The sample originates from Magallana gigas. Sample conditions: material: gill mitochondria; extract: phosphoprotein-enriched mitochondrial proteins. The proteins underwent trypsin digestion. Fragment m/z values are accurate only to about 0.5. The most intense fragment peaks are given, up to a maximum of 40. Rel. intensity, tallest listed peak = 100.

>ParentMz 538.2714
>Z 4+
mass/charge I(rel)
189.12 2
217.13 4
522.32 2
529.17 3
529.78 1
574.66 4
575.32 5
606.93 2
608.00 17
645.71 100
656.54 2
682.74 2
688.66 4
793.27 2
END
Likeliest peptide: SELVHC[Carbamidomethyl]LVC[Carbamidomethyl]ELDKFSSVK (90%)
PTMs: carbamidomethylation on C6 and carbamidomethylation on C9
Chemical formula: C93H152N24O30S2
Error: +0.8 ppm
Explained intensity: 88%
Neutral mass: 2149.056 Da
Stretches of unproven order: C6-K18
Interpreted peaks: y16 3+ 645.71, y15 3+ 608.00, y17 3+ 688.66, y14 3+ 574.66, b2 217.13, y13 3+ 529.17